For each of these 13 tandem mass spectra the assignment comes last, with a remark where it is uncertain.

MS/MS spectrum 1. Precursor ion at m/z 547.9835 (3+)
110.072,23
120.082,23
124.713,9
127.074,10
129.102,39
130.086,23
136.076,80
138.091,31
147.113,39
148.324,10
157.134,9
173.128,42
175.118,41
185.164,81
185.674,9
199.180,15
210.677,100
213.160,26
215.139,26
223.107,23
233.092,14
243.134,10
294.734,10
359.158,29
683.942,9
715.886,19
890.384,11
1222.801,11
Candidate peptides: not identified
Measured neutral mass: 1640.929 Da

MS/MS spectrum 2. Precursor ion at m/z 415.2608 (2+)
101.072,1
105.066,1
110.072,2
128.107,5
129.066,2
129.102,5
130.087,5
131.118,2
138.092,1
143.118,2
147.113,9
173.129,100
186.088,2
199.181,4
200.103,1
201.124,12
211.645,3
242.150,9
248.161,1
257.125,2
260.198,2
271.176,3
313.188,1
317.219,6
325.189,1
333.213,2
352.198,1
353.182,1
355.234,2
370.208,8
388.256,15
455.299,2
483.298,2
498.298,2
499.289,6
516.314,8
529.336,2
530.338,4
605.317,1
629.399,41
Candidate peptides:
- SIIQAGIK (98%)
Intensity explained: 84%
Measured neutral mass: 828.507 Da
Peak assignments:
101.072,1 <Q immonium>
105.066,1 <unassigned>
110.072,2 <unassigned>
128.107,5 <unassigned>
129.066,2 <internal AG>
129.102,5 <y1-H2O+>
130.087,5 <y1-NH3+>
131.118,2 <unassigned>
138.092,1 <unassigned>
143.118,2 <unassigned>
147.113,9 <y1+>
173.129,100 <a2+>
186.088,2 <unassigned>
199.181,4 <unassigned>
200.103,1 <internal QA>
201.124,12 <b2+>
211.645,3 <unassigned>
242.150,9 <internal IQ>
248.161,1 <unassigned>
257.125,2 <internal QAG>
260.198,2 <y2+>
271.176,3 <unassigned>
313.188,1 <internal IQA>
317.219,6 <y3+>
325.189,1 <unassigned>
333.213,2 <unassigned>
352.198,1 <unassigned>
353.182,1 <unassigned>
355.234,2 <internal IIQ>
370.208,8 <internal IQAG>
388.256,15 <y4+>
455.299,2 <unassigned>
483.298,2 <unassigned>
498.298,2 <unassigned>
499.289,6 <y5-NH3+>
516.314,8 <y5+>
529.336,2 <unassigned>
530.338,4 <unassigned>
605.317,1 <unassigned>
629.399,41 <y6+>

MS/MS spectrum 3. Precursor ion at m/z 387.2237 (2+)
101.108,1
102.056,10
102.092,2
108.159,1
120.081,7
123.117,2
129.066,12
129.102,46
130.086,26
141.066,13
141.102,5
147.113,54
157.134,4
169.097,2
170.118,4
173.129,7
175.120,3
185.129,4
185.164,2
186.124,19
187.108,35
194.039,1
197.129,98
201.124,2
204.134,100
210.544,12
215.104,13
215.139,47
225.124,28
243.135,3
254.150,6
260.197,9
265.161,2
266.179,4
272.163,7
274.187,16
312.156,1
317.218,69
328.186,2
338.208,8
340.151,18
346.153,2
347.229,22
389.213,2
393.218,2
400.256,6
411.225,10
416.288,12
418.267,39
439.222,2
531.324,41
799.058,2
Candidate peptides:
- ELDVLGK (85%)
- something unlisted (15%)
Intensity explained: 58%
Measured neutral mass: 772.433 Da
Peak assignments:
101.108,1 <K immonium>
102.056,10 <a1+>
102.092,2 <unassigned>
108.159,1 <unassigned>
120.081,7 <unassigned>
123.117,2 <unassigned>
129.066,12 <unassigned>
129.102,46 <y1-H2O+>
130.086,26 <y1-NH3+>
141.066,13 <unassigned>
141.102,5 <unassigned>
147.113,54 <y1+>
157.134,4 <unassigned>
169.097,2 <unassigned>
170.118,4 <unassigned>
173.129,7 <unassigned>
175.120,3 <unassigned>
185.129,4 <unassigned>
185.164,2 <unassigned>
186.124,19 <y2-H2O+>
187.108,35 <y2-NH3+>
194.039,1 <unassigned>
197.129,98 <unassigned>
201.124,2 <unassigned>
204.134,100 <y2+>
210.544,12 <unassigned>
215.104,13 <internal DV>
215.139,47 <a2+>
225.124,28 <b2-H2O+>
243.135,3 <b2+>
254.150,6 <unassigned>
260.197,9 <unassigned>
265.161,2 <unassigned>
266.179,4 <unassigned>
272.163,7 <unassigned>
274.187,16 <unassigned>
312.156,1 <unassigned>
317.218,69 <y3+>
328.186,2 <internal LDV>
338.208,8 <unassigned>
340.151,18 <b3-H2O+>
346.153,2 <unassigned>
347.229,22 <unassigned>
389.213,2 <unassigned>
393.218,2 <unassigned>
400.256,6 <unassigned>
411.225,10 <unassigned>
416.288,12 <y4+>
418.267,39 <unassigned>
439.222,2 <b4-H2O+>
531.324,41 <unassigned>
799.058,2 <unassigned>

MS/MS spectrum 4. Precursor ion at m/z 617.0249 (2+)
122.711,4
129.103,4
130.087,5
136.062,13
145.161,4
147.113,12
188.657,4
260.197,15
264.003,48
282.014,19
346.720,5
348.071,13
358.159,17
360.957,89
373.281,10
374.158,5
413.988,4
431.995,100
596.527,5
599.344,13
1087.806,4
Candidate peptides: not identified
Measured neutral mass: 1232.035 Da

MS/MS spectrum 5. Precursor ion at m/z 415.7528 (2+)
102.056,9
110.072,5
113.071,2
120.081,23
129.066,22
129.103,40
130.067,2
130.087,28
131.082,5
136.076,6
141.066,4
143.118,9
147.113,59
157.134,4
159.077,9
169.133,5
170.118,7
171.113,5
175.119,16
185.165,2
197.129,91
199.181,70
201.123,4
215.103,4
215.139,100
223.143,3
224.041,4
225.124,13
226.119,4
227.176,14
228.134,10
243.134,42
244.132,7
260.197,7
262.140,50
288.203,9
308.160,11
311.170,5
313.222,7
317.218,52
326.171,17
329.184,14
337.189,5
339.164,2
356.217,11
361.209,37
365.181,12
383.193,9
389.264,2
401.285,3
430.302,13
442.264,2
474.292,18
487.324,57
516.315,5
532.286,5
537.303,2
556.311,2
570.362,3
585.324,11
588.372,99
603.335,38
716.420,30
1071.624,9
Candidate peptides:
- EITGLGLK (98%)
Intensity explained: 51%
Measured neutral mass: 829.491 Da
Peak assignments:
102.056,9 <a1+>
110.072,5 <unassigned>
113.071,2 <unassigned>
120.081,23 <unassigned>
129.066,22 <unassigned>
129.103,40 <y1-H2O+>
130.067,2 <unassigned>
130.087,28 <y1-NH3+>
131.082,5 <internal TG-CO>
136.076,6 <unassigned>
141.066,4 <internal TG-H2O>
143.118,9 <internal GL-CO>
147.113,59 <y1+>
157.134,4 <unassigned>
159.077,9 <internal TG>
169.133,5 <unassigned>
170.118,7 <unassigned>
171.113,5 <internal GL>
175.119,16 <unassigned>
185.165,2 <unassigned>
197.129,91 <unassigned>
199.181,70 <unassigned>
201.123,4 <unassigned>
215.103,4 <unassigned>
215.139,100 <a2+>
223.143,3 <unassigned>
224.041,4 <unassigned>
225.124,13 <b2-H2O+>
226.119,4 <unassigned>
227.176,14 <unassigned>
228.134,10 <internal GLG>
243.134,42 <b2+>
244.132,7 <unassigned>
260.197,7 <y2+>
262.140,50 <unassigned>
288.203,9 <unassigned>
308.160,11 <unassigned>
311.170,5 <unassigned>
313.222,7 <unassigned>
317.218,52 <y3+>
326.171,17 <b3-H2O+>
329.184,14 <internal TGLG>
337.189,5 <unassigned>
339.164,2 <unassigned>
356.217,11 <unassigned>
361.209,37 <unassigned>
365.181,12 <unassigned>
383.193,9 <b4-H2O+>
389.264,2 <unassigned>
401.285,3 <unassigned>
430.302,13 <y4+>
442.264,2 <unassigned>
474.292,18 <unassigned>
487.324,57 <y5+>
516.315,5 <unassigned>
532.286,5 <unassigned>
537.303,2 <unassigned>
556.311,2 <unassigned>
570.362,3 <y6-H2O+>
585.324,11 <unassigned>
588.372,99 <y6+>
603.335,38 <unassigned>
716.420,30 <unassigned>
1071.624,9 <unassigned>

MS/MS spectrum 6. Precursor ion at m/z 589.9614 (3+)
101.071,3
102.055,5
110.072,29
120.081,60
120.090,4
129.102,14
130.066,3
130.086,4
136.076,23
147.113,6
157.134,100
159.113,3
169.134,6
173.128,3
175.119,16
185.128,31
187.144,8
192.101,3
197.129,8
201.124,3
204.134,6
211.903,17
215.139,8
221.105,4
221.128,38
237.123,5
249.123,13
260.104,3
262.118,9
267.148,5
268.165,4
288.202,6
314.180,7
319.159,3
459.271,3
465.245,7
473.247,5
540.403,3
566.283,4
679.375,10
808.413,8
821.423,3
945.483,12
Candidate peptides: no confident match
Measured neutral mass: 1766.862 Da

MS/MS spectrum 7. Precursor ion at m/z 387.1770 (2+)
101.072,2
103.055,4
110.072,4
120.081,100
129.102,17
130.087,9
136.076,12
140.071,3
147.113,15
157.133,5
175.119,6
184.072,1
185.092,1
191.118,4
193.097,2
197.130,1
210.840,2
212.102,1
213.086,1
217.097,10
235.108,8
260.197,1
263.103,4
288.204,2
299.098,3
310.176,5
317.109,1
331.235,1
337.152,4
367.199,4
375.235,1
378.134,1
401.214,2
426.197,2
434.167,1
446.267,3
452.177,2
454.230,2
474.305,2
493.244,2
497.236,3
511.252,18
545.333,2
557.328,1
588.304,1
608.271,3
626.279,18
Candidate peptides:
- FDGSGYK (99%)
Intensity explained: 73%
Measured neutral mass: 772.339 Da
Peak assignments:
101.072,2 <unassigned>
103.055,4 <unassigned>
110.072,4 <unassigned>
120.081,100 <F immonium>
129.102,17 <y1-H2O+>
130.087,9 <y1-NH3+>
136.076,12 <Y immonium>
140.071,3 <unassigned>
147.113,15 <y1+>
157.133,5 <unassigned>
175.119,6 <unassigned>
184.072,1 <unassigned>
185.092,1 <unassigned>
191.118,4 <unassigned>
193.097,2 <unassigned>
197.130,1 <unassigned>
210.840,2 <unassigned>
212.102,1 <unassigned>
213.086,1 <unassigned>
217.097,10 <unassigned>
235.108,8 <a2+>
260.197,1 <unassigned>
263.103,4 <b2+>
288.204,2 <unassigned>
299.098,3 <unassigned>
310.176,5 <y2+>
317.109,1 <internal DGSG>
331.235,1 <unassigned>
337.152,4 <unassigned>
367.199,4 <y3+>
375.235,1 <unassigned>
378.134,1 <unassigned>
401.214,2 <unassigned>
426.197,2 <unassigned>
434.167,1 <unassigned>
446.267,3 <unassigned>
452.177,2 <unassigned>
454.230,2 <y4+>
474.305,2 <unassigned>
493.244,2 <y5-H2O+>
497.236,3 <unassigned>
511.252,18 <y5+>
545.333,2 <unassigned>
557.328,1 <unassigned>
588.304,1 <unassigned>
608.271,3 <y6-H2O+>
626.279,18 <y6+>

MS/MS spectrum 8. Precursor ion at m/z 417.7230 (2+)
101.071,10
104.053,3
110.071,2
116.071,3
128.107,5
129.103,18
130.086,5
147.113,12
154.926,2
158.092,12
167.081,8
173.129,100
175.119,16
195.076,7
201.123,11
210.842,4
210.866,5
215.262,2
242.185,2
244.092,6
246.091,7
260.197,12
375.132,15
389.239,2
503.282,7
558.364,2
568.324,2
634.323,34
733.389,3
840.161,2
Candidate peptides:
- TVMNELK (90%)
- SLMNELK (5%)
Different peptides fit this precursor.
Intensity explained: 74%
Measured neutral mass: 833.431 Da
Peak assignments for the first candidate:
101.071,10 <unassigned>
104.053,3 <M immonium>
110.071,2 <unassigned>
116.071,3 <unassigned>
128.107,5 <unassigned>
129.103,18 <y1-H2O+>
130.086,5 <y1-NH3+>
147.113,12 <y1+>
154.926,2 <unassigned>
158.092,12 <unassigned>
167.081,8 <unassigned>
173.129,100 <a2+>
175.119,16 <unassigned>
195.076,7 <unassigned>
201.123,11 <b2+>
210.842,4 <unassigned>
210.866,5 <unassigned>
215.262,2 <unassigned>
242.185,2 <y2-H2O+>
244.092,6 <internal NE>
246.091,7 <internal MN>
260.197,12 <y2+>
375.132,15 <internal MNE>
389.239,2 <y3+>
503.282,7 <y4+>
558.364,2 <unassigned>
568.324,2 <unassigned>
634.323,34 <y5+>
733.389,3 <y6+>
840.161,2 <unassigned>

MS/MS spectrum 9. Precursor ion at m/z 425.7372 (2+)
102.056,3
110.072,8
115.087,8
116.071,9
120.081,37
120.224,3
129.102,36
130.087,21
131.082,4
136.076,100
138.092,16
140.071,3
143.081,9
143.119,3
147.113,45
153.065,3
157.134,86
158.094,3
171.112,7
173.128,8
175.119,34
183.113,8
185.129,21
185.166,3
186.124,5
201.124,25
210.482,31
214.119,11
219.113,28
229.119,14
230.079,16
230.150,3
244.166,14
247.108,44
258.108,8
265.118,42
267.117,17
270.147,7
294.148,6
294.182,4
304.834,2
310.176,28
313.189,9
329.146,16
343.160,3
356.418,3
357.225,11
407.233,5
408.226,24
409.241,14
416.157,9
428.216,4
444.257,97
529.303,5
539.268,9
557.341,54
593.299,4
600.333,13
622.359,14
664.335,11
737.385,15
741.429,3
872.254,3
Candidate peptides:
- LDNVVYK (90%)
Intensity explained: 31%
Measured neutral mass: 849.460 Da
Peak assignments:
102.056,3 <unassigned>
110.072,8 <unassigned>
115.087,8 <unassigned>
116.071,9 <unassigned>
120.081,37 <unassigned>
120.224,3 <unassigned>
129.102,36 <y1-H2O+>
130.087,21 <y1-NH3+>
131.082,4 <unassigned>
136.076,100 <Y immonium>
138.092,16 <unassigned>
140.071,3 <unassigned>
143.081,9 <unassigned>
143.119,3 <unassigned>
147.113,45 <y1+>
153.065,3 <unassigned>
157.134,86 <unassigned>
158.094,3 <unassigned>
171.112,7 <unassigned>
173.128,8 <unassigned>
175.119,34 <unassigned>
183.113,8 <unassigned>
185.129,21 <unassigned>
185.166,3 <unassigned>
186.124,5 <unassigned>
201.124,25 <a2+>
210.482,31 <unassigned>
214.119,11 <unassigned>
219.113,28 <unassigned>
229.119,14 <b2+>
230.079,16 <unassigned>
230.150,3 <unassigned>
244.166,14 <unassigned>
247.108,44 <unassigned>
258.108,8 <unassigned>
265.118,42 <unassigned>
267.117,17 <unassigned>
270.147,7 <unassigned>
294.148,6 <unassigned>
294.182,4 <unassigned>
304.834,2 <unassigned>
310.176,28 <y2+>
313.189,9 <internal NVV>
329.146,16 <internal DNV>
343.160,3 <b3+>
356.418,3 <unassigned>
357.225,11 <unassigned>
407.233,5 <unassigned>
408.226,24 <unassigned>
409.241,14 <y3+>
416.157,9 <unassigned>
428.216,4 <internal DNVV>
444.257,97 <unassigned>
529.303,5 <unassigned>
539.268,9 <unassigned>
557.341,54 <unassigned>
593.299,4 <unassigned>
600.333,13 <unassigned>
622.359,14 <y5+>
664.335,11 <unassigned>
737.385,15 <y6+>
741.429,3 <unassigned>
872.254,3 <unassigned>

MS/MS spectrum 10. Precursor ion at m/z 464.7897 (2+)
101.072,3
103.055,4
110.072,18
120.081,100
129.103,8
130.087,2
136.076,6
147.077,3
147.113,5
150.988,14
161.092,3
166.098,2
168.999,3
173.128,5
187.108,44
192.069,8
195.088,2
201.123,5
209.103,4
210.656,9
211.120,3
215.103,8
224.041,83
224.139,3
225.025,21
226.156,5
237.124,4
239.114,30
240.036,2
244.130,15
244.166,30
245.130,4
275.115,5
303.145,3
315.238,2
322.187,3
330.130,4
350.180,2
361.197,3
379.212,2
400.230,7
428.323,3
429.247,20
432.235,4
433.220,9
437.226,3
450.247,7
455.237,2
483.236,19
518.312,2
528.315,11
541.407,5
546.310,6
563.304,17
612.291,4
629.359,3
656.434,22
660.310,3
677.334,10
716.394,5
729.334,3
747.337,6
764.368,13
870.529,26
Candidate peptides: unknown
Measured neutral mass: 927.565 Da

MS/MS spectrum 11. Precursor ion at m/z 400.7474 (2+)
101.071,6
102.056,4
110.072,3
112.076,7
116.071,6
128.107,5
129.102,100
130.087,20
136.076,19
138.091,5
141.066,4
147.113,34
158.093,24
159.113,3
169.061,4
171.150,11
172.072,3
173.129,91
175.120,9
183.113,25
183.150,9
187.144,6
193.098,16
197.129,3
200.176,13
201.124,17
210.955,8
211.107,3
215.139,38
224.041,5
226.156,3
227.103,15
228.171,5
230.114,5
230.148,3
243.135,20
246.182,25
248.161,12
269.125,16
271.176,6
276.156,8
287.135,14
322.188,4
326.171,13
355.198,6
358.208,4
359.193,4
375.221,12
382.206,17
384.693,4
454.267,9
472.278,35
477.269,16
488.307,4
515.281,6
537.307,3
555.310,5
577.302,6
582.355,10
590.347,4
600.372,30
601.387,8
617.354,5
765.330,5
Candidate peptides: none found
Measured neutral mass: 799.480 Da

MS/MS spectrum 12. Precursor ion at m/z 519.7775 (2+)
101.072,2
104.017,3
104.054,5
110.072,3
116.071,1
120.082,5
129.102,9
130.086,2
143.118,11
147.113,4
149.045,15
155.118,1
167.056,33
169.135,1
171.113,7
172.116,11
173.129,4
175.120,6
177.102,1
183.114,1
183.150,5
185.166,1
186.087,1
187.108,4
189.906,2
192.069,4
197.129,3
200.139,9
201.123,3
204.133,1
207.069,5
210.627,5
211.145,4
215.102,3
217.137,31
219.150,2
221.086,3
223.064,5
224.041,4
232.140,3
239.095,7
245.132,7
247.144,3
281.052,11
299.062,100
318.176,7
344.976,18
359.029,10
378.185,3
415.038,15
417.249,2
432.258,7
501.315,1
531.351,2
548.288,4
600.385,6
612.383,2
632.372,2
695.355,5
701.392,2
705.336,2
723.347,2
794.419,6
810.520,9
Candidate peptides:
- MIVFMVNGK (99%)
Intensity explained: 20%
Measured neutral mass: 1037.540 Da
Peak assignments:
101.072,2 <unassigned>
104.017,3 <unassigned>
104.054,5 <M immonium>
110.072,3 <unassigned>
116.071,1 <unassigned>
120.082,5 <F immonium>
129.102,9 <y1-H2O+>
130.086,2 <y1-NH3+>
143.118,11 <unassigned>
147.113,4 <y1+>
149.045,15 <unassigned>
155.118,1 <unassigned>
167.056,33 <unassigned>
169.135,1 <unassigned>
171.113,7 <unassigned>
172.116,11 <unassigned>
173.129,4 <unassigned>
175.120,6 <unassigned>
177.102,1 <unassigned>
183.114,1 <unassigned>
183.150,5 <unassigned>
185.166,1 <unassigned>
186.087,1 <unassigned>
187.108,4 <y2-NH3+>
189.906,2 <unassigned>
192.069,4 <unassigned>
197.129,3 <unassigned>
200.139,9 <unassigned>
201.123,3 <unassigned>
204.133,1 <y2+>
207.069,5 <unassigned>
210.627,5 <unassigned>
211.145,4 <unassigned>
215.102,3 <unassigned>
217.137,31 <a2+>
219.150,2 <unassigned>
221.086,3 <unassigned>
223.064,5 <unassigned>
224.041,4 <unassigned>
232.140,3 <unassigned>
239.095,7 <unassigned>
245.132,7 <b2+>
247.144,3 <unassigned>
281.052,11 <unassigned>
299.062,100 <unassigned>
318.176,7 <y3+>
344.976,18 <unassigned>
359.029,10 <unassigned>
378.185,3 <unassigned>
415.038,15 <unassigned>
417.249,2 <y4+>
432.258,7 <unassigned>
501.315,1 <unassigned>
531.351,2 <unassigned>
548.288,4 <y5+>
600.385,6 <unassigned>
612.383,2 <unassigned>
632.372,2 <unassigned>
695.355,5 <y6+>
701.392,2 <unassigned>
705.336,2 <unassigned>
723.347,2 <unassigned>
794.419,6 <y7+>
810.520,9 <unassigned>

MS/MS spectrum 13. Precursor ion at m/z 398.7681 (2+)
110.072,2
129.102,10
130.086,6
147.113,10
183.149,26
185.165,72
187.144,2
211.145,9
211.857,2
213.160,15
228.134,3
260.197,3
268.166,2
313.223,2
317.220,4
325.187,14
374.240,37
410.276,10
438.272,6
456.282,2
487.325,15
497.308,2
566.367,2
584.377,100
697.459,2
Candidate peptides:
- VLPIGGLK (99%)
Intensity explained: 94%
Measured neutral mass: 795.522 Da
Peak assignments:
110.072,2 <unassigned>
129.102,10 <y1-H2O+>
130.086,6 <y1-NH3+>
147.113,10 <y1+>
183.149,26 <internal LP-CO>
185.165,72 <a2+>
187.144,2 <unassigned>
211.145,9 <internal LP>
211.857,2 <unassigned>
213.160,15 <b2+>
228.134,3 <internal IGG>
260.197,3 <y2+>
268.166,2 <internal PIG>
313.223,2 <unassigned>
317.220,4 <y3+>
325.187,14 <internal PIGG>
374.240,37 <y4+>
410.276,10 <unassigned>
438.272,6 <internal PIGGL>
456.282,2 <unassigned>
487.325,15 <y5+>
497.308,2 <unassigned>
566.367,2 <unassigned>
584.377,100 <y6+>
697.459,2 <y7+>

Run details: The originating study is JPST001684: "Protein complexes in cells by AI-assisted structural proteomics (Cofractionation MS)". The sample under study is from Bacillus subtilis subsp. subtilis str. 168. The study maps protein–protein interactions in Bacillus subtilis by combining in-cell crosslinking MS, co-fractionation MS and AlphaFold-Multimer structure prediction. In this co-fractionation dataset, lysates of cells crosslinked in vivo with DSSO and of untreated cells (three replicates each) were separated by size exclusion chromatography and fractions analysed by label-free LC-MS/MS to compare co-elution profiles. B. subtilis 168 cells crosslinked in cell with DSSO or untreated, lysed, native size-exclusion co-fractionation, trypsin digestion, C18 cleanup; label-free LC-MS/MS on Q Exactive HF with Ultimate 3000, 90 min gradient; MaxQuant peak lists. The digesting enzyme was trypsin.